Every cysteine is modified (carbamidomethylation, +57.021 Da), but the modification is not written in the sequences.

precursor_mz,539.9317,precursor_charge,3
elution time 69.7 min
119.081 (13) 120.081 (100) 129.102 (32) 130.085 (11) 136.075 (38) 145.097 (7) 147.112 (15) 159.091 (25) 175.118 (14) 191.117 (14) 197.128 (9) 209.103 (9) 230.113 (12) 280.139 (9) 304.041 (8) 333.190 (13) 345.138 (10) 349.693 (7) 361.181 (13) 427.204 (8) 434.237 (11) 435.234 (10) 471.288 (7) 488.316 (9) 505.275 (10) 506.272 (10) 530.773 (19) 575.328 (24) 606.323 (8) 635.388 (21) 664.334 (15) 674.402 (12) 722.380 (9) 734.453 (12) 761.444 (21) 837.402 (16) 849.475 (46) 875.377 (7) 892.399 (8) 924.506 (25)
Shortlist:
1) FAAHWLGDNTATWK: firm, 99%
Mods: none
Elemental formula: C76H104N20O20
Theoretical neutral mass: 1616.7736 Da
Error: -0.2 ppm
Source protein: Sucrase-isomaltase, intestinal (Mgam, A0A571BF69)
Location: 595-608
Measured neutral mass: 1616.773 Da
Order taken from the database: F1-H4, W5-L6, G7-N9
Interpreted peaks: 120.081 (immonium F); 129.102 (y1-H2O); 159.091 (immonium W); 147.112 (y1); 191.117 (a2); 333.190 (y2); 434.237 (y3); 130.085 (y1-NH3); 505.275 (y4); 280.139 (int. AAH); 892.399 (y8); 427.204 (b4); 606.323 (y5); 875.377 (y8-NH3)
Looks chimeric with: TQDVFTVIR, 2+, precursor 539.80. Ions: 175.118 (y1); 230.113 (b2); 345.138 (b3); 488.316 (y4); 635.388 (y5); 734.453 (y6); 849.475 (y7)

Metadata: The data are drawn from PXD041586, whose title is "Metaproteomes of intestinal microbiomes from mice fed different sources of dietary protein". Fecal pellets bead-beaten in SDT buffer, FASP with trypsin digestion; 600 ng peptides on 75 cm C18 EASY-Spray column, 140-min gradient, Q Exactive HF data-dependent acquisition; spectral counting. Conditions of this sample: strain: C57BL/6J; material: feces; treatment: 20% casein protein diet. Protein cleavage by trypsin. How were the spectra acquired? On Q Exactive HF, using HCD.